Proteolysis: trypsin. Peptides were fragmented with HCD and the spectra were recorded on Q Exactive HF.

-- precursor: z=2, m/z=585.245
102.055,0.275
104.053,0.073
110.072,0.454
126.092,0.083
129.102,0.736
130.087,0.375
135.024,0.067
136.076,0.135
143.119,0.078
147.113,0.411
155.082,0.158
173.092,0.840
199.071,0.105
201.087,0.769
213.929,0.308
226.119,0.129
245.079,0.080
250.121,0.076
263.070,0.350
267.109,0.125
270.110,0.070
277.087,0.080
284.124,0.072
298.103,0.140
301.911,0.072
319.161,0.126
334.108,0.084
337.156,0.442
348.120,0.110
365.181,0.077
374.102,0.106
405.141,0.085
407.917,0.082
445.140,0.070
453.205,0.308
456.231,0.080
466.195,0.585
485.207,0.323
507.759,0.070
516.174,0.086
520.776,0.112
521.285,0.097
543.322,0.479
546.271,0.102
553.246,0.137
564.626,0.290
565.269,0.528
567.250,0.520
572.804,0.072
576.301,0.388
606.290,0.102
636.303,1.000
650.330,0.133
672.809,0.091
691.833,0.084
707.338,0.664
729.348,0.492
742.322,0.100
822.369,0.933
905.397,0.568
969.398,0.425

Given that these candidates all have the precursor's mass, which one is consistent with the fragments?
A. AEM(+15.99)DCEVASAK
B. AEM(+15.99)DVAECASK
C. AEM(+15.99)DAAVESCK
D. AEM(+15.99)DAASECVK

Choose C, AEM(+15.99)DAAVESCK.

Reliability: confident
Identified fragments:
* 102.055 = imm(E)
* 104.053 = imm(M)
* 129.102 = y1-18
* 130.087 = y1-17
* 147.113 = y1
* 173.092 = a2
* 201.087 = b2
* 250.121 = y2
* 263.070 = int M(+15.99)D
* 277.087 = int EM(+15.99)
* 284.124 = b3-64
* 334.108 = int M(+15.99)DA
* 337.156 = y3
* 348.120 = b3
* 405.141 = int M(+15.99)DAA
* 445.140 = b4-18
* 453.205 = y9-64^2
* 466.195 = y4
* 485.207 = y9^2
* 516.174 = b5-18
* 553.246 = precursor-64^2
* 565.269 = y5
* 636.303 = y6
* 707.338 = y7
* 822.369 = y8
* 969.398 = y9